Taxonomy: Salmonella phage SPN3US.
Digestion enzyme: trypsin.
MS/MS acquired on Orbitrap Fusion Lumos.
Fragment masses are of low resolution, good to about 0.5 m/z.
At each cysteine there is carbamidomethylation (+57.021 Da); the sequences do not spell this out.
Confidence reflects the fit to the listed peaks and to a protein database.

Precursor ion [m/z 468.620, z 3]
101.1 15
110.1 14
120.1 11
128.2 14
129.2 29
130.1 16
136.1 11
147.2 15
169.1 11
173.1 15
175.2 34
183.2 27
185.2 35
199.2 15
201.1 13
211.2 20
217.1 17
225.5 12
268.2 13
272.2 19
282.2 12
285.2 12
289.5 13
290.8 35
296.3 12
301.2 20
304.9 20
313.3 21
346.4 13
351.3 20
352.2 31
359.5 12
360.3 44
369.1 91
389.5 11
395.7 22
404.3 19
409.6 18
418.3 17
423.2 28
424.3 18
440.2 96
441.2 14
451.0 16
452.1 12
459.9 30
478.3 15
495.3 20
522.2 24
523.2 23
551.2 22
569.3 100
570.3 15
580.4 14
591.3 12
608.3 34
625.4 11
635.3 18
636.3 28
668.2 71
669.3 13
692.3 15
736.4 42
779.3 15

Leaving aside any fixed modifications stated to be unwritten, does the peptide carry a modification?
Nope.

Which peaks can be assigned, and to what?
y1 = 175.2, y2 = 272.2, y3 2+ = 185.2, y4 = 440.2, y5 = 569.3, y6 = 668.2, b2 = 285.2, b4 = 495.3, b5 = 608.3, b6 = 736.4, b7 2+ = 418.3, b4-NH3 = 478.3, b5-NH3 = 591.3, a1 = 101.1, a5 = 580.4, y3 or b6 2+ = 369.1, y5-H2O or y10-H2O 2+ = 551.2, y4 13C = 441.2, y5 13C = 570.3, y6 13C = 669.3

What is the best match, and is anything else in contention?
- KRPLLQVEAPPR: 99%

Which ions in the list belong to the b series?
b2, b4, b5, b6 and b7.

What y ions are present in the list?
y1, y2, y3, y4, y5 and y6.

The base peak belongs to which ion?
That peak, m/z 569.3, is y5: the last 5 residues (EAPPR), charge 1+.